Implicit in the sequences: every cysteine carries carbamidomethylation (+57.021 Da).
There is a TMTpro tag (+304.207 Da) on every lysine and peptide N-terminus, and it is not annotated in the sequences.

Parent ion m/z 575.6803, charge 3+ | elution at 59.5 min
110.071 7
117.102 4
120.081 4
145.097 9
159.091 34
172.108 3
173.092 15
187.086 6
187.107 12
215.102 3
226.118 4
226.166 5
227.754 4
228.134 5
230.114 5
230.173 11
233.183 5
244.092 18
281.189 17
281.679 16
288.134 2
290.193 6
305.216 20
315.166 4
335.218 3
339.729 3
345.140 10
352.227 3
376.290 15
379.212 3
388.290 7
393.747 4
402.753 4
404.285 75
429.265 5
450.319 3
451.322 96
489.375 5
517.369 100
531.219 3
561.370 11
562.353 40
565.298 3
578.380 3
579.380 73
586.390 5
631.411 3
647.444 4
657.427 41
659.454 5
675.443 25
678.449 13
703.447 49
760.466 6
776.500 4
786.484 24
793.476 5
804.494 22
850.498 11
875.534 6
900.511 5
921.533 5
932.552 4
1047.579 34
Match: VIWTAGDVQK 0.99
PTMs: only the fixed ones
Calculated monoisotopic mass: 1724.0118 Da
Matched intensity: 79%
Bond coverage: 9 of 9
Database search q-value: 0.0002
From protein: Geranylgeranyl transferase type-2 subunit alpha (RABGGTA, Q92696)
Location: 320-329
Organism: Homo sapiens
Order taken from the database: none
Assigned peaks: 451.32 y1; 226.17 y1^2; 579.38 y2; 290.19 y2^2; 678.45 y3; 339.73 y3^2; 793.48 y4; 850.50 y5; 921.53 y6; 404.29 b1; 517.37 b2; 703.45 b3; 804.49 b4; 875.53 b5; 932.55 b6; 1047.58 b7; 561.37 y2-H2O; 562.35 y2-NH3; 281.68 y2-NH3^2; 786.48 b4-H2O; 376.29 a1; 489.38 a2; 776.50 a4; 145.10 internal TA-CO; 173.09 internal TA; 187.11 internal DV-CO; 215.10 internal DV; 228.13 internal VQ; 230.11 internal TAG; 244.09 internal AGD; 288.13 internal WT; 345.14 internal TAGD; 159.09 immonium W; 305.22 intact tag

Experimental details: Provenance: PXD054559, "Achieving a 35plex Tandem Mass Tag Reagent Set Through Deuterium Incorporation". In terms of species, the sample is from Homo sapiens. The sample: material: cells. Digested with trypsin. Fragmentation type: HCD.